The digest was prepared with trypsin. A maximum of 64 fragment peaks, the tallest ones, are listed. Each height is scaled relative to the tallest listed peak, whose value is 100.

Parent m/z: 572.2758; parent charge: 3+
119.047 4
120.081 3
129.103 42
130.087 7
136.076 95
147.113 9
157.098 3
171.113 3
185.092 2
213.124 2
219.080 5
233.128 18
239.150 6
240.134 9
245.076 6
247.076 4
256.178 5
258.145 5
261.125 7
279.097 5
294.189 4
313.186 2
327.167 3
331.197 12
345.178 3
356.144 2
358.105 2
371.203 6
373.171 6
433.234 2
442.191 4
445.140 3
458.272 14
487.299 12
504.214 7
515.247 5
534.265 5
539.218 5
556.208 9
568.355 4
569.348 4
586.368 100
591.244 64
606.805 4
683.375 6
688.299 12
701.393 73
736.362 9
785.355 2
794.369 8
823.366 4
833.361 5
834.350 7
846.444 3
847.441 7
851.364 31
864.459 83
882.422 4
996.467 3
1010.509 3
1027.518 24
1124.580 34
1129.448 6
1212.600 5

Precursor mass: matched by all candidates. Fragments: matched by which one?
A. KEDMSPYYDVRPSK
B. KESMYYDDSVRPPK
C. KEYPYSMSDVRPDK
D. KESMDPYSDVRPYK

Best fit: A

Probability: 99%
Interpreted peaks: y1 = 147.113 | y3 = 331.197 | y4 = 487.299 | y5 = 586.368 | y6 = 701.393 | y7 = 864.459 | y8 = 1027.518 | y9 = 1124.580 | b2 = 258.145 | b3 = 373.171 | b4 = 504.214 | b5 = 591.244 | b6 = 688.299 | b7 = 851.364 | b9 = 1129.448 | y1-H2O = 129.103 | y1-NH3 = 130.087 | y3-H2O = 313.186 | y3-H2O(2+) = 157.098 | y5-H2O = 568.355 | y7-H2O = 846.444 | y13-NH3(2+) = 785.355 | b2-H2O = 240.134 | b3-NH3 = 356.144 | a3 = 345.178 | a7 = 823.366 | int. SP = 185.092 | int. MS = 219.080 | int. PY-CO = 233.128 | int. ED = 245.076 | int. DM = 247.076 | int. VR = 256.178 | int. PY = 261.125 | int. YD = 279.097 | int. DVR = 371.203 | int. YDVR = 534.265 | immonium Y = 136.076